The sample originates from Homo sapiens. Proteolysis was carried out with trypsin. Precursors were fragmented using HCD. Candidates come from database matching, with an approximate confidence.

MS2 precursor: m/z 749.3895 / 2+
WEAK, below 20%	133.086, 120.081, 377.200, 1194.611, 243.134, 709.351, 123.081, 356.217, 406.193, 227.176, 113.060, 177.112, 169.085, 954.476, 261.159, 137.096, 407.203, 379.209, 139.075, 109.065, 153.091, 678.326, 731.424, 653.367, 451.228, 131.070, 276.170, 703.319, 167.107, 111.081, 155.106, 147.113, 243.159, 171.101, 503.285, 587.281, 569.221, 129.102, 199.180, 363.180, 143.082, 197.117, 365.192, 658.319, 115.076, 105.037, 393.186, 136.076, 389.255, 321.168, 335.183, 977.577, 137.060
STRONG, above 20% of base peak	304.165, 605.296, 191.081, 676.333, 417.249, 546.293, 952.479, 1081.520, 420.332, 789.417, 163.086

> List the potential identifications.
- (carb)-FLLEYIAPMTEK - 0.99

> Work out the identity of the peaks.
immonium F = 120.081; y1-H2O = 129.102; immonium Y = 136.076; y1 = 147.113; a1 = 163.086; b1 = 191.081; internal LL-CO = 199.180; internal LL = 227.176; internal LE = 243.134; a2 = 276.170; b2 = 304.165; internal LLE = 356.217; y3 = 377.200; a3 = 389.255; b3 = 417.249; b4 = 546.293; y5-H2O = 587.281; y5 = 605.296; y6-H2O = 658.319; y6 = 676.333; b5 = 709.351; y7 = 789.417; y8 = 952.479; y9 = 1081.520; y10 = 1194.611

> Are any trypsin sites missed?
Missed sites: 0.